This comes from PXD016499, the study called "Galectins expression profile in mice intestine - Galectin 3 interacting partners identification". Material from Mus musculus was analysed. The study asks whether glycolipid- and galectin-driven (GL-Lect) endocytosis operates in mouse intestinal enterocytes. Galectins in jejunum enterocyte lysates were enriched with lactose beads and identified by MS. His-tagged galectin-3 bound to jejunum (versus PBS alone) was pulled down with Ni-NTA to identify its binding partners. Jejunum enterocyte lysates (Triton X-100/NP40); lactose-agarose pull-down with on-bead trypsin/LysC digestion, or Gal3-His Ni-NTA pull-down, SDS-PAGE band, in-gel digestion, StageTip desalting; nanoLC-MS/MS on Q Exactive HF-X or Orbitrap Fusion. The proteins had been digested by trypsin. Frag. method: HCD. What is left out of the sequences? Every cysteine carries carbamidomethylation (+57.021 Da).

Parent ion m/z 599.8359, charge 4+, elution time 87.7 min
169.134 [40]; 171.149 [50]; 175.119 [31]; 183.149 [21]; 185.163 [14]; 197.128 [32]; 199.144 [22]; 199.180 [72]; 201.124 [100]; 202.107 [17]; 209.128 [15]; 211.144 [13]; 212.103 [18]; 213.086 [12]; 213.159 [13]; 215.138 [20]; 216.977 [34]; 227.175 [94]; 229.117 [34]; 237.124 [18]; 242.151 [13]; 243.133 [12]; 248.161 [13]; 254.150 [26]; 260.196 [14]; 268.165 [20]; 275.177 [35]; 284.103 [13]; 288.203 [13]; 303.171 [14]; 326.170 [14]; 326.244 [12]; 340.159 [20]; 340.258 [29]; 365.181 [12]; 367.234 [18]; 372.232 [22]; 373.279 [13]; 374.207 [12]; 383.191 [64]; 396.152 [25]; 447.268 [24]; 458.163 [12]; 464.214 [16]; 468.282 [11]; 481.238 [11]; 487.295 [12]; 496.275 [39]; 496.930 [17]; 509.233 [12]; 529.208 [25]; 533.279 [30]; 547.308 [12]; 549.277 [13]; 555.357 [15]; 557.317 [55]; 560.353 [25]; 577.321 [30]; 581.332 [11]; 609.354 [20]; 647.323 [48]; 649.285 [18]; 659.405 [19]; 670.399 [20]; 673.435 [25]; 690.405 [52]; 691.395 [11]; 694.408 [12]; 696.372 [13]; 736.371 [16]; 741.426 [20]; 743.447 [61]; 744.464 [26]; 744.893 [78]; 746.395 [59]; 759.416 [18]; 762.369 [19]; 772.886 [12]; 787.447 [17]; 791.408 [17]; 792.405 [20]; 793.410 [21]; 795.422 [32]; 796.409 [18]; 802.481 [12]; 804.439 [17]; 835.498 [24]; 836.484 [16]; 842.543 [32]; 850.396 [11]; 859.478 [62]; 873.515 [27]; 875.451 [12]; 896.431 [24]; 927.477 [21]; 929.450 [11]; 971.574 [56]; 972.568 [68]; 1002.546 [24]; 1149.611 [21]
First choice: VVPVADIITPNQFEAELLSGRK
Probability: 0.99
Modified residues: none | Precursor mass error: +1.4 ppm | Matched intensity: 17% | Backbone bonds with an ion: 13 of 21 | Protein match: Pyridoxal kinase (Pdxk, Q8K183) | Order not fixed by the main ion series: P3-D6, N11-Q12, S19-K22
Annotated peaks: 744.893 is y13++, 171.149 is a2, 795.422 is y14++, 873.515 is y8, 560.353 is y5, 673.435 is y6, 447.268 is y4, 1002.546 is y9, 199.144 is b2, 1149.611 is y10, 268.165 is y7+++, 496.930 is y13+++, 736.371 is y13-NH3++, 696.372 is y12++, 802.481 is y7, 694.408 is b7, 581.332 is b6